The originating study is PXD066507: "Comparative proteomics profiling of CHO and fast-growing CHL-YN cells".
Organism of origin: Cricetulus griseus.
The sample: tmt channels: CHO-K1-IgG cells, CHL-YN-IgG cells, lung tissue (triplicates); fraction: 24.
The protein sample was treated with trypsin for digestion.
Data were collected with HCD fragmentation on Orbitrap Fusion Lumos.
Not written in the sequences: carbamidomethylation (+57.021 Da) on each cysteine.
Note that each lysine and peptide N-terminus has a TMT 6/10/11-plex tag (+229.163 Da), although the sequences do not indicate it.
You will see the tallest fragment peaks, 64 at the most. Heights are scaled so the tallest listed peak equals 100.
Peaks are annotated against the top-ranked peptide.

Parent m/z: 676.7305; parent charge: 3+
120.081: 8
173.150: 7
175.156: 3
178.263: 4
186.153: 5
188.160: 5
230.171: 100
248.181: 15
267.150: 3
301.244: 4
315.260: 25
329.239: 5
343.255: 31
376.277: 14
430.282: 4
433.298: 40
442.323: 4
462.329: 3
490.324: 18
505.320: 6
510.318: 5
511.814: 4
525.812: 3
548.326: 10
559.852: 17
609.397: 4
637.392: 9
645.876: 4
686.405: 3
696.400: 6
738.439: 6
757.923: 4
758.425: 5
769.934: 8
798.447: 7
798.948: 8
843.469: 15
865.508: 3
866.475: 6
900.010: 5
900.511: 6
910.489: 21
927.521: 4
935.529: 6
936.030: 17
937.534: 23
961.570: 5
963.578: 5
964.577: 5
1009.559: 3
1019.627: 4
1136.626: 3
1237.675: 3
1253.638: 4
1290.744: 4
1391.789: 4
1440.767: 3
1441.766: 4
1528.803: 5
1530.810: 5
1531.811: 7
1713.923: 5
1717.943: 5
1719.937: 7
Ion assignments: 120.081 is imm(F), 230.171 is cleaved tag, 315.260 is a1, 343.255 is b1, 376.277 is y1, 433.298 is y2, 462.329 is a2, 490.324 is b2, 510.318 is y5^2+, 548.326 is y3, 559.852 is y6^2+, 609.397 is a3, 637.392 is b3, 645.876 is y8^2+, 686.405 is int DVNK, 696.400 is y9^2+, 738.439 is b4, 769.934 is y10^2+, 798.447 is b10^2+, 798.948 is b10^2+ 13C, 843.469 is y11^2+, 910.489 is b6, 1009.559 is b7, 1019.627 is y5, 1290.744 is y8, 1391.789 is y9
Putative peptide: IFFTGDVNKDGK (secure, 99%)
Chemical formula: C85[13C]12H153N18[15N]3O25 | Theoretical neutral mass: 2027.1660 Da | Error: +1.8 ppm | Share of listed intensity explained: 63% | Bond coverage: 9 of 11 | Observed mass: 2027.170 Da | Residues whose order the peaks leave open: G5-D6, N8-K9